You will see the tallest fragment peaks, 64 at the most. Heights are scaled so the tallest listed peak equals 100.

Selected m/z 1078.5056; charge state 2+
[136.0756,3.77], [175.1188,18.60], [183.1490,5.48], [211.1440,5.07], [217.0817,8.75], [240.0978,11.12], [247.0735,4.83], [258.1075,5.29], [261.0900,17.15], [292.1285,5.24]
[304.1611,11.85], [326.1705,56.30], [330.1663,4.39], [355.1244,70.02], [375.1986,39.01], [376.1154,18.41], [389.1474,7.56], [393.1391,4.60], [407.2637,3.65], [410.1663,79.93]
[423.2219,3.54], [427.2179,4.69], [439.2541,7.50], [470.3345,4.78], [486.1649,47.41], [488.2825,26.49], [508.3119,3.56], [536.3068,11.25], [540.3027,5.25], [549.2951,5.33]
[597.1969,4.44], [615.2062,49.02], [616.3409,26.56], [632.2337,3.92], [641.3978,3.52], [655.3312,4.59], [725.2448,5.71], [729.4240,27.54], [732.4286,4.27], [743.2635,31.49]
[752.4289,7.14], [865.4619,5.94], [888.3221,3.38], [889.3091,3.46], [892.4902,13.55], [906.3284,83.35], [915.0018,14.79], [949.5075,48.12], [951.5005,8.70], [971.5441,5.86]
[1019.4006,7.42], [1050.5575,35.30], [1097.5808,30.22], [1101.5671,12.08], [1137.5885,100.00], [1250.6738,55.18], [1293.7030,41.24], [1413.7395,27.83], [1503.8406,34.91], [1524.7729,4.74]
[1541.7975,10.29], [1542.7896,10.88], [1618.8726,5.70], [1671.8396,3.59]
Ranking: {"[-17.0265]-QQDMEQYLSTGYLQIAER": "99%"}
Chemical formula: C93H142N24O33S | Share of listed intensity explained: 67% | Bonds covered: 16 of 17 | Protein: Dysbindin (DTNBP1, Q96EV8) | Precursor neutral mass: 2154.997 Da | Stretches of unproven order: Q1-Q2
Assigned peaks:
1137.5885: y10
906.3284: b7
355.1244: b3
1250.6738: y11
615.2062: b5
949.5075: y8
486.1649: b4
375.1986: y3
1050.5575: y9
743.2635: b6
1413.7395: y12
729.4240: y6
616.3409: y5
488.2825: y4
175.1188: y1
376.1154: internal DME
261.0900: internal ME
892.4902: y7
304.1611: y2
240.0978: b2
1542.7896: y13 13C
1541.7975: y13
389.1474: internal MEQ
258.1075: internal EQ
292.1285: internal QY
247.0735: internal DM
1524.7729: y13-NH3
597.1969: b5-H2O
136.0756: imm Y
889.3091: b7-NH3
888.3221: b7-H2O

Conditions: The material is from Homo sapiens. Fragmentation was done with HCD.